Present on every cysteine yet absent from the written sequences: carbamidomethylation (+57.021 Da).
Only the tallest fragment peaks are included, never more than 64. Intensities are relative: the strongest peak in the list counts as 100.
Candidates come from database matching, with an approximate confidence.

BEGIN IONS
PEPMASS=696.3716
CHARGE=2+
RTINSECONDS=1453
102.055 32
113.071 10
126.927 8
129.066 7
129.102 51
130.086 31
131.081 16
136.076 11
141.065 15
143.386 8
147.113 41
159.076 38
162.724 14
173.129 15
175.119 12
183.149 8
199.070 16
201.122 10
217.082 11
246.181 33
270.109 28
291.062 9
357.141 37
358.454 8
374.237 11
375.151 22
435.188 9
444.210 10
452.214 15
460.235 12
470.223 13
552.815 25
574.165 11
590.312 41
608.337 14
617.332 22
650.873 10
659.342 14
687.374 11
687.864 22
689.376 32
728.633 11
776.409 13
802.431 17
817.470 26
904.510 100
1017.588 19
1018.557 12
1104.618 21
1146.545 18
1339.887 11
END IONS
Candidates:
1. GTESISKVSEQVK: confident
PTMs: none | Molecular formula: C58H102N16O23 | Theoretical neutral mass: 1390.7304 Da | Precursor error: -1.2 ppm | Explained intensity: 80% | Protein's organism: Homo sapiens
Annotation:
  147.113 y(1)
  246.181 y(2)
  374.237 y(3)
  590.312 y(5)
  689.376 y(6)
  817.470 y(7)
  904.510 y(8)
  1017.588 y(9)
  1104.618 y(10)
  552.815 y(10)++
  617.332 y(11)++
  159.076 b(2)
  375.151 b(4)
  802.431 b(8)
  1146.545 b(11)
  129.102 y(1)-H2O
  130.086 y(1)-NH3
  608.337 y(11)-H2O++
  659.342 y(12)-NH3++
  141.065 b(2)-H2O
  270.109 b(3)-H2O
  357.141 b(4)-H2O
  470.223 b(5)-H2O
  131.081 a(2)
  687.374 precursor-H2O++
  687.864 precursor-NH3++
  173.129 int. SI-CO
  199.070 int. ES-H2O
  201.122 int. SI
  217.082 int. ES
  444.210 int. VSEQ
  102.055 imm E

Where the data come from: The sample material stems from Homo sapiens. The proteins were cleaved with trypsin. How were the spectra acquired? On Orbitrap Exploris 240, using HCD.